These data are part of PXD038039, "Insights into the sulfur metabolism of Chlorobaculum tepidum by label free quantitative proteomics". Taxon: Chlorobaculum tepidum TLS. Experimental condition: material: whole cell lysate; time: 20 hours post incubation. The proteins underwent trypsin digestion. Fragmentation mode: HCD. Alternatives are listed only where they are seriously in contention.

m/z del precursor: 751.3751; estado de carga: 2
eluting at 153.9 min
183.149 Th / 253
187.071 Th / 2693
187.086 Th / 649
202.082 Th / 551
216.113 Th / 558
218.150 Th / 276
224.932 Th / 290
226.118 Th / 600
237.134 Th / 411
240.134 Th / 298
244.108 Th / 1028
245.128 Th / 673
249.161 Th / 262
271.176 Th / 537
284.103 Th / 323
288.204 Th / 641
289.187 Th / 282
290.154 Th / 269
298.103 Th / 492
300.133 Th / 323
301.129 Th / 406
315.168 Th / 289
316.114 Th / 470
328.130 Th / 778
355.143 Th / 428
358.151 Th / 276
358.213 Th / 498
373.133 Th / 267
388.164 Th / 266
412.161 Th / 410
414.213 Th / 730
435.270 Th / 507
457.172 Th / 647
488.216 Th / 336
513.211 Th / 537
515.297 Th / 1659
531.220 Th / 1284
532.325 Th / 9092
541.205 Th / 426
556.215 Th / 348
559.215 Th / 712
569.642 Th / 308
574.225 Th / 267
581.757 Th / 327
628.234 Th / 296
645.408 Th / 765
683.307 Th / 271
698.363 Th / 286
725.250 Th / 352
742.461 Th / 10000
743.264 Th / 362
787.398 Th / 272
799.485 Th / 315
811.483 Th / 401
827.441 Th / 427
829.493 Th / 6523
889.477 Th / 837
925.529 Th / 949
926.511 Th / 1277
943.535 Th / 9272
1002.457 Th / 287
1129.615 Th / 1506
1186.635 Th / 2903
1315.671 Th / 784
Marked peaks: y2 at 288.204, y3 at 435.270, y4 at 532.325, y5 at 645.408, y6 at 742.461, y7 at 829.493, y8 at 943.535, y9 at 1129.615, y10 at 1186.635, y11 at 1315.671, b2 at 187.071, b3 at 316.114, b4 at 373.133, b5 at 559.215, y2-NH3 at 271.176, y4-NH3 at 515.297, y7-H2O at 811.483, y8-H2O at 925.529, y8-NH3 at 926.511, b3-H2O at 298.103, b5-H2O at 541.205, b7-NH3 at 743.264, a5 at 531.220, int NS at 202.082, int GW-CO at 216.113, int GW at 244.108, int PF at 245.128, int WN at 301.129, int GWN at 358.151, int IPF at 358.213, int WNS at 388.164
Sequence: GEEGWNSPIPFLR [near certain, 99%]
Modified residues: none | Chemical formula: C69H100N18O20 | Calculated monoisotopic mass: 1500.7361 Da | Bond coverage: 10 of 12 | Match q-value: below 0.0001